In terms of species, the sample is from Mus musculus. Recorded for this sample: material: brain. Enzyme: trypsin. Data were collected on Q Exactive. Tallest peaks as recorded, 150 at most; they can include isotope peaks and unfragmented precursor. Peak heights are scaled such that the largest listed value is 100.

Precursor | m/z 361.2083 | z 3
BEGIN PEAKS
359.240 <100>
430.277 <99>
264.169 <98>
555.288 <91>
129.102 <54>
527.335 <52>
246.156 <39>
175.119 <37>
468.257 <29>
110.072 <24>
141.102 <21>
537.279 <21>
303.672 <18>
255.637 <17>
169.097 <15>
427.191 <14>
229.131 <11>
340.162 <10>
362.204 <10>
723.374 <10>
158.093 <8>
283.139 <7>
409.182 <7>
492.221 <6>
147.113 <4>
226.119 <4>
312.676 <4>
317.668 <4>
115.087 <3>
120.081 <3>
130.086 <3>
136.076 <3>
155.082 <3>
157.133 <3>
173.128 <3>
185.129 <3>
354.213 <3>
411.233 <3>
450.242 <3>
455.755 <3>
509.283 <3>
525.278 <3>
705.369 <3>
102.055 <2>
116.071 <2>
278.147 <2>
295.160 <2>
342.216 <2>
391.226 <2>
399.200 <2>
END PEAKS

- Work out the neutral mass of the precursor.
  In daltons, 1080.603, from (m/z − 1.00728) × 3.

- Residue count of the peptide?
  The peptide has 12 residues.

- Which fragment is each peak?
  175.119 (y1 +R); 246.156 (y2 +A); 359.240 (y3 +L); 430.277 (y4 +A); 527.335 (y5 +P); 264.169 (y5^2); 354.213 (b4); 411.233 (b5 +G); 468.257 (b6 +G); 555.288 (b7 +S); 278.147 (b7^2); 723.374 (b9 +PA); 158.093 (y1-NH3); 229.131 (y2-NH3); 342.216 (y3-NH3); 169.097 (b4-NH3^2); 450.242 (b6-H2O); 226.119 (b6-NH3^2); 537.279 (b7-H2O); 317.668 (b8-H2O^2); 705.369 (b9-H2O); 155.082 (int. PG); 157.133 (int. AL-CO); 185.129 (int. AL); 283.139 (int. PGAG); 340.162 (int. PGAGG); 427.191 (int. PGAGGS)

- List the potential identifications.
  KPGAGGSPALAR
Confidence: near certain
Other candidates: none